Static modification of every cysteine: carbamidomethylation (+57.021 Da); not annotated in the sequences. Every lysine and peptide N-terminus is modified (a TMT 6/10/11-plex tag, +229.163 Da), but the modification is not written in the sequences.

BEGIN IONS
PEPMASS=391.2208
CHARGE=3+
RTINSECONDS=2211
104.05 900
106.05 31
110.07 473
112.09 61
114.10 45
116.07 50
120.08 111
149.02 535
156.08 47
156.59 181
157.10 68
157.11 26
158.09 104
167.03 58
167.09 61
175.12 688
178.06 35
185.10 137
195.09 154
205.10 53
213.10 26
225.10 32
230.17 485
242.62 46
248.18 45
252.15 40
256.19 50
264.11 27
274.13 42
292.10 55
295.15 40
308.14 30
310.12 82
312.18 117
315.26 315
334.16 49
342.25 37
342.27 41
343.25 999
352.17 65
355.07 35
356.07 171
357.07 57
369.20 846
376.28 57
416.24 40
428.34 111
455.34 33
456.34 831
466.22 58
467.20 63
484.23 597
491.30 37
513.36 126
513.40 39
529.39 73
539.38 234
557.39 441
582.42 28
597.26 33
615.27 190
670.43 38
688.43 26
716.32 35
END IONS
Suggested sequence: LLTMDGHR
Certainty: 99%
Mods: only the fixed ones | Matched intensity: 80% | Taxon: Oreochromis niloticus | Observed mass: 1170.641 Da | Termini: one end was not made by the enzyme
Interpreted peaks: 104.05 is imm. M, 110.07 is imm. H, 112.09 is imm. R-NH3, 156.59 is y_2^2+, 157.11 is y_1-H2O, 158.09 is y_1-NH3, 167.09 is int. GH-CO, 175.12 is y_1, 185.10 is y_3^2+, 195.09 is int. GH, 230.17 is cleaved tag, 242.62 is y_4^2+, 295.15 is y_2-NH3, 308.14 is y_5^2+, 310.12 is int. DGH, 312.18 is y_2, 315.26 is a_1, 343.25 is b_1, 352.17 is y_3-NH3, 369.20 is y_3, 428.34 is a_2, 456.34 is b_2, 466.22 is y_4-H2O, 467.20 is y_4-NH3, 484.23 is y_4, 529.39 is a_3, 539.38 is b_3-H2O, 557.39 is b_3, 597.26 is y_5-H2O, 615.27 is y_5, 688.43 is b_4, 716.32 is y_6

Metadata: Species: Oreochromis niloticus niloticus. Conditions of this sample: fraction: 5. Digestion protease: trypsin. The instrument in this experiment was Q Exactive; ions were fragmented by HCD.